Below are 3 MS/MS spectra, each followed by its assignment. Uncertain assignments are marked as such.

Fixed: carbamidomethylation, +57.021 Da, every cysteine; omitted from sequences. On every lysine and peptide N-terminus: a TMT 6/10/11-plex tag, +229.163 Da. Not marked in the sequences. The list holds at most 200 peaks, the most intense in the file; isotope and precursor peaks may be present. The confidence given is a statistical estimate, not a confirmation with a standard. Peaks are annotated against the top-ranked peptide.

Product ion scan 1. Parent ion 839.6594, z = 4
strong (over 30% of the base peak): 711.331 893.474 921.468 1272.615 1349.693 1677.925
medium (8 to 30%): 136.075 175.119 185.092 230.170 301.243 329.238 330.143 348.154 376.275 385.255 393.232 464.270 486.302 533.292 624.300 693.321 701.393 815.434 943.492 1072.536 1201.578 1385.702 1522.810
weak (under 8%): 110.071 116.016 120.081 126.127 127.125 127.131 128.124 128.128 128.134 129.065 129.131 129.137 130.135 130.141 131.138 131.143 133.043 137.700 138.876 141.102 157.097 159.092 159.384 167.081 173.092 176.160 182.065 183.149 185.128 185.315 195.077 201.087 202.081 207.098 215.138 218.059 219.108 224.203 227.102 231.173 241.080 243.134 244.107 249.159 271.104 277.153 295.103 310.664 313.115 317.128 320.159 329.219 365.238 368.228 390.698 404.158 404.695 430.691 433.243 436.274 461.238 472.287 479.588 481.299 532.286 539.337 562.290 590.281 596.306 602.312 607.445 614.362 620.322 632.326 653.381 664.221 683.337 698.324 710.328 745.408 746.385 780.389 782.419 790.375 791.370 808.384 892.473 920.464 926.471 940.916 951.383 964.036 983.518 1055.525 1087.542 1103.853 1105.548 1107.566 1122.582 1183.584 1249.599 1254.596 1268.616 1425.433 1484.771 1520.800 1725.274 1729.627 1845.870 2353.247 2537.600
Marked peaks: 921.468 = b6, 711.331 = b4, 1272.615 = y11, 893.474 = a6, 230.170 = intact tag, 385.255 = y3, 693.321 = b4-H2O, 1201.578 = y10, 1385.702 = y12, 1072.536 = y9, 624.300 = b3, 136.075 = imm(Y), 175.119 = y1, 330.143 = internal PSY-H2O, 815.434 = y7, 701.393 = y6, 486.302 = y4, 464.270 = b2, 393.232 = b1, 348.154 = internal PSY, 943.492 = y8, 185.092 = internal SP, 167.081 = internal SP-H2O, 127.125 = tag reporter, 614.362 = y5, 590.281 = internal PSYLE, 128.134 = tag reporter, 683.337 = a4, 368.228 = y3-NH3, 130.141 = tag reporter, 128.128 = tag reporter, 1087.542 = b8-H2O, 129.137 = tag reporter, 129.131 = tag reporter, 131.138 = tag reporter, 133.043 = imm(C(cam)), 926.471 = y8-NH3, 130.135 = tag reporter, 1105.548 = b8, 127.131 = tag reporter, 126.127 = tag reporter, 157.097 = internal SP-CO, 596.306 = a3, 461.238 = internal LPSY, 1254.596 = y11-H2O, 1484.771 = y13, 790.375 = b5-H2O, 231.173 = intact tag isotope, 808.384 = b5, 1268.616 = b9, 1845.870 = y17, 243.134 = internal LE, 201.087 = internal AE, 218.059 = internal GC, 365.238 = a1, 215.138 = internal LE-CO, 780.389 = a5, 277.153 = internal YL, 249.159 = internal YL-CO, 436.274 = a2, 317.128 = internal GCV, 404.158 = internal SGCV, 131.143 = tag reporter, 173.092 = internal AE-CO, 202.081 = internal NS, 185.128 = internal IA, 128.124 = tag reporter
Matches:
- YACSPLPSYLEGSGCVIAEEQNSQTPLR, high, 99%
Precursor neutral mass: 3354.608 Da

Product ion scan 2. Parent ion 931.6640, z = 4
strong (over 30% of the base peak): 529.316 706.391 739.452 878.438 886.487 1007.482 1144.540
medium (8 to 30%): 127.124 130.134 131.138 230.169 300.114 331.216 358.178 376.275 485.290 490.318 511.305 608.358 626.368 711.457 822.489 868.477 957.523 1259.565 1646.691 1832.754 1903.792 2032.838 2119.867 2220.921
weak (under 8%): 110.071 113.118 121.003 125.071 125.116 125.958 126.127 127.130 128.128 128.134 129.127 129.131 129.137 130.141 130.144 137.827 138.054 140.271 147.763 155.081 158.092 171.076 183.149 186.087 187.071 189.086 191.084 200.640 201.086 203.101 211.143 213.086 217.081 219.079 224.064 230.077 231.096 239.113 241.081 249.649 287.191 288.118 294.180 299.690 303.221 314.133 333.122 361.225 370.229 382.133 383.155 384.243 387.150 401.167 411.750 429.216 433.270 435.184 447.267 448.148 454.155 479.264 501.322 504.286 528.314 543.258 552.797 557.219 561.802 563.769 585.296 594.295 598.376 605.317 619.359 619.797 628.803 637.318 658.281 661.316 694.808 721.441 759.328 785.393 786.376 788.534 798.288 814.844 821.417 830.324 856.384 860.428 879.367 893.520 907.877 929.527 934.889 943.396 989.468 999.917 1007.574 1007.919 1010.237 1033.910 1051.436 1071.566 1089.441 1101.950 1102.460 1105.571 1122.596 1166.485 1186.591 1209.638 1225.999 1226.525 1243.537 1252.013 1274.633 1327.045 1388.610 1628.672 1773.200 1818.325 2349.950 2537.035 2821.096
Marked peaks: 529.316 = b3, 739.452 = b5, 878.438 = y6, 886.487 = b6, 706.391 = y4, 1007.482 = y7, 1144.540 = y8, 331.216 = b1, 1903.792 = y15, 1832.754 = y14, 2220.921 = y18, 230.169 = intact tag, 711.457 = a5, 2119.867 = y17, 511.305 = b3-H2O, 358.178 = internal PLM[+15.9949], 490.318 = y2, 822.489 = b6-CH4SO, 1259.565 = y9, 868.477 = b6-H2O, 957.523 = b7, 1646.691 = y12, 2032.838 = y16, 376.275 = y1, 626.368 = b4, 608.358 = b4-H2O, 131.138 = tag reporter, 130.134 = tag reporter, 127.124 = tag reporter, 126.127 = tag reporter, 1186.591 = b9, 130.141 = tag reporter, 1388.610 = y10, 501.322 = a3, 129.137 = tag reporter, 821.417 = y5, 129.131 = tag reporter, 448.148 = internal M[+15.9949]AND, 1122.596 = b9-CH4SO, 619.359 = y3, 303.221 = a1, 128.134 = tag reporter, 231.096 = internal TE, 213.086 = internal TE-H2O, 1071.566 = b8, 893.520 = b7-CH4SO, 814.844 = y12-H2O^2+, 128.128 = tag reporter, 1102.460 = y18-H2O^2+ isotope, 989.468 = y7-H2O, 658.281 = internal PLM[+15.9949]AND, 943.396 = y15-H2O^2+, 110.071 = imm(H), 2349.950 = y19, 382.133 = internal EDH, 183.149 = internal PL-CO, 219.079 = internal M[+15.9949]A, 187.071 = internal GE, 694.808 = y10^2+, 333.122 = internal M[+15.9949]AN, 211.143 = internal PL, 1225.999 = y20^2+, 1101.950 = y18-H2O^2+, 127.130 = tag reporter, 230.077 = internal ND, 1051.436 = y17-H2O^2+, 1327.045 = y22^2+, 288.118 = internal SEA, 189.086 = internal ST, 929.527 = a7, 721.441 = b5-H2O, 1166.485 = y19-H2O^2+, 860.428 = y6-H2O, 759.328 = y11^2+, 191.084 = internal M[+15.9949]A-CO, 171.076 = internal ST-H2O, 203.101 = internal TE-CO, 543.258 = internal PLM[+15.9949]AN, 907.877 = y14-H2O^2+, 1628.672 = y12-H2O, 1007.574 = b8-CH4SO, 387.150 = internal EAGE, 2821.096 = y24-NH3, 217.081 = internal SE, 429.216 = internal PLM[+15.9949]A, 598.376 = a4, 186.087 = internal AN, 879.367 = y13-H2O^2+, 563.769 = y8-H2O^2+, 201.086 = internal EA, 158.092 = internal AN-CO, 130.144 = tag reporter, 129.127 = tag reporter
Matches:
- TPTPLM[+15.9949]ANDSTETSEAGEEEEDHEGDSENK, high, 99%
Precursor neutral mass: 3722.627 Da

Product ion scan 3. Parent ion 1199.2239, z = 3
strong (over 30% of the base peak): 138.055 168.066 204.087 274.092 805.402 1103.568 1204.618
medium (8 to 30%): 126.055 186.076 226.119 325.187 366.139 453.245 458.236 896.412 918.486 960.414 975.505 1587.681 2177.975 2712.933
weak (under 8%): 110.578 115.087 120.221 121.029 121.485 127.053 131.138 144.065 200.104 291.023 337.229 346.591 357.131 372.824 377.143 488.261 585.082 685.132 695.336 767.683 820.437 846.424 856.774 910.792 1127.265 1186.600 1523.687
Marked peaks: 1204.618 = b11, 805.402 = b7, 1103.568 = b10, 896.412 = y8-CH4SO, 960.414 = y8, 918.486 = b8, 975.505 = b9, 325.187 = internal PQV, 458.236 = y4, 453.245 = internal PQVQ, 1186.600 = b11-H2O, 131.138 = tag reporter
Matches:
- GFGGAGELGQTPQVQAALSVS[+79.9663]QENPEM[+15.9949]EGPER, very low, 30%
- GFGGAGELGQTPQVQAALS[+79.9663]VSQENPEM[+15.9949]EGPER, very low, 25%
Positional isomers that this scan does not fully resolve.
Precursor neutral mass: 3594.650 Da

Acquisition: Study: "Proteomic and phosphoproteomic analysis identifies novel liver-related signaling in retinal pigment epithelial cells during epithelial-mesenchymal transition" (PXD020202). Species: Homo sapiens. Proteolysis: trypsin. MS used: Q Exactive. Peaks come from MaxQuant's processed lists, in which most multiply charged fragments are given as 1+.